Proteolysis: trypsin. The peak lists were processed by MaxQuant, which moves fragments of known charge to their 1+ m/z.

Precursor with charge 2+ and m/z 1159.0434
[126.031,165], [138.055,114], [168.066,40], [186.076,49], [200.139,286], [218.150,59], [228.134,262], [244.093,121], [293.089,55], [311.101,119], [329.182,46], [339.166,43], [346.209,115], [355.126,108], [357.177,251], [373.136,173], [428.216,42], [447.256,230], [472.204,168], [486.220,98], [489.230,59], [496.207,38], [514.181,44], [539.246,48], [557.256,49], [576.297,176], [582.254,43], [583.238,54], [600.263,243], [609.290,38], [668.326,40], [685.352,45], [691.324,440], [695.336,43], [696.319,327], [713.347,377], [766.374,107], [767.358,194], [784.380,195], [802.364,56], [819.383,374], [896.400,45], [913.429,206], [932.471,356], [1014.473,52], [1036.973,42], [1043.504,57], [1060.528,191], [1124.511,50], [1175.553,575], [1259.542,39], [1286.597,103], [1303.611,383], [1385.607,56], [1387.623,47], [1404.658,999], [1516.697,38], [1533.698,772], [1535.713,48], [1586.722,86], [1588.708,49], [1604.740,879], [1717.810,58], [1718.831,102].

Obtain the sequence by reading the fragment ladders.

The precursor ion at m/z 1159.0434 carries charge 2+, so its neutral mass is 2316.072 Da.

y series, C-terminal residue first, counted from water plus a proton (19.018):
y2 218.150: +199.132 = a gap that fits A + K (order open)
y3 346.209: +128.059 = Q
y4 447.256: +101.047 = T
y5 576.297: +129.041 = E
y6 691.324: +115.027 = D
y7 819.383: +128.059 = Q
y8 932.471: +113.088 = L/I
y9 1060.528: +128.057 = Q
y10 1175.553: +115.025 = D
y11 1303.611: +128.058 = Q
y12 1404.658: +101.047 = T
y13 1533.698: +129.040 = E
y14 1604.740: +71.042 = A
y15 1717.810: +113.070 = L/I
Delta mass, final y ion to intact peptide (MH+): 599.27 = a gap, left open

b ladder (N-terminus first), start = proton (1.007):
b2 228.134: +227.127 = a gap that fits A + R, or L/I + N, or Q + V (order open)
b3 357.177: +129.043 = E
b4 472.204: +115.027 = D
b5 600.263: +128.059 = Q
b6 713.347: +113.084 = L/I
b7 784.380: +71.033 = A
b8 913.429: +129.049 = E
b9 1014.473: +101.044 = T
b(n) 1385.607: +371.134 = a gap, left open

Partial sequence: <227.127>EDQLAETQDQLQDETQ<199.132>. Read L as L or I.

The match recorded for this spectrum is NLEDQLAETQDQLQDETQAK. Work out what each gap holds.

227.127: NL, 227.127 by calculation
199.132: AK, 199.132 by calculation
Its calculated mass is 2316.072 Da, and the precursor gives 2316.072.

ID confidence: high, 99%
Annotation:
m/z 218.150: y2
m/z 346.209: y3
m/z 447.256: y4
m/z 576.297: y5
m/z 691.324: y6
m/z 819.383: y7
m/z 932.471: y8
m/z 1060.528: y9
m/z 1175.553: y10
m/z 1303.611: y11
m/z 1404.658: y12
m/z 1533.698: y13
m/z 767.358: y13^2
m/z 1604.740: y14
m/z 1717.810: y15
m/z 228.134: b2
m/z 357.177: b3
m/z 472.204: b4
m/z 600.263: b5
m/z 713.347: b6
m/z 784.380: b7
m/z 913.429: b8
m/z 1014.473: b9
m/z 1385.607: b12
m/z 802.364: y7-NH3
m/z 1043.504: y9-NH3
m/z 1286.597: y11-NH3
m/z 1387.623: y12-NH3
m/z 1586.722: y14-H2O
m/z 1036.973: y18-NH3^2
m/z 339.166: b3-H2O
m/z 582.254: b5-H2O
m/z 583.238: b5-NH3
m/z 695.336: b6-H2O
m/z 696.319: b6-NH3
m/z 766.374: b7-H2O
m/z 896.400: b8-NH3
m/z 1124.511: b10-H2O
m/z 200.139: a2
m/z 329.182: a3
m/z 685.352: a6
m/z 244.093: int(DQ)
m/z 355.126: int(EDQ-H2O)
m/z 373.136: int(EDQ)
m/z 428.216: int(DQLA)
m/z 486.220: int(LEDQ)